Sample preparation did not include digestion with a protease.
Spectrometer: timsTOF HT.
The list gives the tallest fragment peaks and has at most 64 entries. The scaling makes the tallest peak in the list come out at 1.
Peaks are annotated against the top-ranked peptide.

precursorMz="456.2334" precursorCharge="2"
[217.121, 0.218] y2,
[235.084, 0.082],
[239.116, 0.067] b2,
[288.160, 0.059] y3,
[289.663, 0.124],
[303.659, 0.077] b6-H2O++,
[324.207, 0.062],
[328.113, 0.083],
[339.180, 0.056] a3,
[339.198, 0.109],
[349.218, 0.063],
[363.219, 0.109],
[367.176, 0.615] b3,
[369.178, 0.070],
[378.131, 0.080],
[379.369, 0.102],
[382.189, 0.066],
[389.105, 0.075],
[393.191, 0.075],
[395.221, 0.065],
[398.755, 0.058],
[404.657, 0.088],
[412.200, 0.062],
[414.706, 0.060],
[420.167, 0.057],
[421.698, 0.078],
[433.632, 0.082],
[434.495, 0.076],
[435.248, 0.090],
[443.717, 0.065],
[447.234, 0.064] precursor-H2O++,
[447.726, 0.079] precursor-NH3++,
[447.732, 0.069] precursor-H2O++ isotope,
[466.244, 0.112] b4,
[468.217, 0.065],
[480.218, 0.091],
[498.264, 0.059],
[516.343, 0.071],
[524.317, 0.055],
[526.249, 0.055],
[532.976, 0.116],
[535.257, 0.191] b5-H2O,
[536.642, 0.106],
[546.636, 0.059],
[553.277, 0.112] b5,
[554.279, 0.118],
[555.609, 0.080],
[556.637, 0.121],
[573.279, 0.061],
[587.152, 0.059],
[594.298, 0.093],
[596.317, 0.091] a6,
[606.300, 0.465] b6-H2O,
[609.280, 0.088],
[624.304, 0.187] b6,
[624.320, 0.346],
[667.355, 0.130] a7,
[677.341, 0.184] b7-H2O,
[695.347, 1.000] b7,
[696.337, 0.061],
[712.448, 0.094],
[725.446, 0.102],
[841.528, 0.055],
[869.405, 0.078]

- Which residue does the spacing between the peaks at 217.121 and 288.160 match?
  That is a gap of 71.039, so it matches alanine (A) (residue mass 71.037).

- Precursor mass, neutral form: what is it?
  Evaluating 2 × (m/z − 1.00728) gives 910.452 Da.

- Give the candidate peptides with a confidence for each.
    THQVSAAPT | confident